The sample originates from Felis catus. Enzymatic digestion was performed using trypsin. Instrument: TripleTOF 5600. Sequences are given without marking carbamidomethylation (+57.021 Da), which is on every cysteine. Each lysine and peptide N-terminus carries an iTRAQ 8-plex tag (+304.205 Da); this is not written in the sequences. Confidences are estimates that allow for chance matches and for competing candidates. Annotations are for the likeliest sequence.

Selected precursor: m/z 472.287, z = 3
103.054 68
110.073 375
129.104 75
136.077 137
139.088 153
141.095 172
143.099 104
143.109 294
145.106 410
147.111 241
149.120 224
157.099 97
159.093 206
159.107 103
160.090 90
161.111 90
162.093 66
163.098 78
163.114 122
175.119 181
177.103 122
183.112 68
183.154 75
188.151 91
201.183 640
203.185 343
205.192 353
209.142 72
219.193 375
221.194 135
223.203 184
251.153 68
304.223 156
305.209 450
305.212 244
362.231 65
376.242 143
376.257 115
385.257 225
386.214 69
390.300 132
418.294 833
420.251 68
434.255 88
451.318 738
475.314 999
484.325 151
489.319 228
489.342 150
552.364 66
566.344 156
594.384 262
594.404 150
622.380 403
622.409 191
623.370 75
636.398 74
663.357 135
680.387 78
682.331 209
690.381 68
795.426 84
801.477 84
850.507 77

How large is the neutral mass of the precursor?
In daltons, 1413.839, from (m/z − 1.00728) × 3.

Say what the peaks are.
451.318 [y1], 566.344 [y2], 680.387 [y3], 418.294 [b1], 475.314 [b2], 622.380 [b3], 663.357 [y3-NH3], 390.300 [a1], 594.384 [a3], 305.212 [intact tag]

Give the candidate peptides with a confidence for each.
IGFLNDK, probability 98%

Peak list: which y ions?
y1, y2 and y3.

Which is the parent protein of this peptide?
5'-nucleotidase (NT5C3A, A0ABI8A2J0), residues 301 to 307.